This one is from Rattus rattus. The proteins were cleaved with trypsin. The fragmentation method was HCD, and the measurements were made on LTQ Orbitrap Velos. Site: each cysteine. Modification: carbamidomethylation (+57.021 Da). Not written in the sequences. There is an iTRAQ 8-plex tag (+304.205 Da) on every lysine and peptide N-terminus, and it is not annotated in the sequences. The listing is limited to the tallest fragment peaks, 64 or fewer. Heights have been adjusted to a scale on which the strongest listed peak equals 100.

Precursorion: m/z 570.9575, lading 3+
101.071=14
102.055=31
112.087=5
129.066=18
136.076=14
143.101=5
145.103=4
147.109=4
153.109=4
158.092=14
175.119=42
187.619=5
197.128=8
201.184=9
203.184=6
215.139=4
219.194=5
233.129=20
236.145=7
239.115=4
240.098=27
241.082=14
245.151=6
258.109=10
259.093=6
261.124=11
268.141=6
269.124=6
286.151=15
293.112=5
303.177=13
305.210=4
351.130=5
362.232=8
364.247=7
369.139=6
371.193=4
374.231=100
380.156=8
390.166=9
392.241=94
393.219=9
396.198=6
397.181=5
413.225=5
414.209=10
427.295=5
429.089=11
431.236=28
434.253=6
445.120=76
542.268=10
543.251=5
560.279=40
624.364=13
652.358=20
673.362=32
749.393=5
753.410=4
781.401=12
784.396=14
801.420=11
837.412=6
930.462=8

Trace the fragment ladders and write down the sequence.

Neutral precursor mass: 1709.851 Da, from m/z 570.9575 at charge 3+.

y series, C-terminal end first, starting from the mass of water plus a proton (19.018):
y1 175.119: +156.101 = R
y2 303.177: +128.058 = Q
y3 431.236: +128.059 = Q
y4 560.279: +129.043 = E
y5 673.362: +113.083 = L/I
y6 801.420: +128.058 = Q
y7 930.462: +129.042 = E
From the last y ion up to MH+: 780.40 = a gap of unknown composition

From the N-terminus, the b series, with one proton (1.007) as its origin:
b1 392.241: +391.234 = S with the terminal +304.21
b3 652.358: +260.117 = maybe L/I + M(+15.99), or P + Y; order not shown
b4 781.401: +129.043 = E

Result: S<260.117>EEQLEQQR, incomplete where a mass is shown. L stands for leucine or isoleucine, which have the same mass.

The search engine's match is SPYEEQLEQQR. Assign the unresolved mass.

260.117: PY, 260.116 by calculation
Calculated mass 1709.853 Da; observed 1709.851 Da.

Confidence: 99%
Labelled peaks: 101.071 immonium Q, 102.055 immonium E, 112.087 immonium R-NH3, 136.076 immonium Y, 158.092 y(1)-NH3, 175.119 y(1), 233.129 internal PY-CO, 240.098 internal EQ-H2O, 241.082 internal EE-H2O, 258.109 internal EQ, 259.093 internal EE, 261.124 internal PY, 286.151 y(2)-NH3, 293.112 internal YE, 303.177 y(2), 305.210 tag ion, 364.247 a(1), 371.193 internal EQL, 390.166 internal PYE, 392.241 b(1), 413.225 y(3)-H2O, 414.209 y(3)-NH3, 431.236 y(3), 542.268 y(4)-H2O, 543.251 y(4)-NH3, 560.279 y(4), 624.364 a(3), 652.358 b(3), 673.362 y(5), 753.410 a(4), 781.401 b(4), 784.396 y(6)-NH3, 801.420 y(6), 930.462 y(7)